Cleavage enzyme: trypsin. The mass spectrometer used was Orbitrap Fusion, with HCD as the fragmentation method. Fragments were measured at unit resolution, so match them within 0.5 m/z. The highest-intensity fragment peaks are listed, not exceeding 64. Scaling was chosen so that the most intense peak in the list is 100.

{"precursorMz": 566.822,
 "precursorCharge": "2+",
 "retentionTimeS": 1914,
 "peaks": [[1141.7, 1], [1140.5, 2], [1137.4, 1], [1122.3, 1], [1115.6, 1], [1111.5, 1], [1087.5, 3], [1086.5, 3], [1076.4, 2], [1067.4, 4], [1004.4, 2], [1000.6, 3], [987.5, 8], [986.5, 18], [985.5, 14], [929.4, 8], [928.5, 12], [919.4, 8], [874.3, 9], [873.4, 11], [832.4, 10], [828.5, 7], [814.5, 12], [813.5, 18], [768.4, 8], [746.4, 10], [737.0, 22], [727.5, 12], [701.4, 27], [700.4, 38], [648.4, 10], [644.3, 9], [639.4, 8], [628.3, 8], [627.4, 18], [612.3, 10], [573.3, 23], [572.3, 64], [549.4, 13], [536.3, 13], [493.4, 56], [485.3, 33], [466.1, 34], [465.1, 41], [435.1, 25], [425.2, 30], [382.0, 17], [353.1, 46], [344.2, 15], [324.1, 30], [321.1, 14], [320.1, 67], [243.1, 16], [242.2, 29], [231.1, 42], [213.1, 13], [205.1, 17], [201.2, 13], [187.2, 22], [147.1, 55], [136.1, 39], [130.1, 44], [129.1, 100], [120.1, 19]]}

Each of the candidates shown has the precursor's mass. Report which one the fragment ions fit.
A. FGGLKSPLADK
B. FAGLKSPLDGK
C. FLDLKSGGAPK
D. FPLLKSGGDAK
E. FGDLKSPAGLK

E, sequence FGDLKSPAGLK. The matched b and y ions number 8 for A, 8 for B, 6 for C, 5 for D and 15 for E.

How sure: 99%
Explained peaks:
129.1  y1-H2O
147.1  y1
187.2  b2-H2O
205.1  b2
242.2  y2-H2O
320.1  b3
465.1  y9++
485.3  y5
493.4  y10++
572.3  y6
573.3  y6 13C
648.4  b6
700.4  y7
813.5  y8
814.5  y8 13C
873.4  b9
928.5  y9
929.4  y9 13C
985.5  y10
986.5  b10
987.5  b10 13C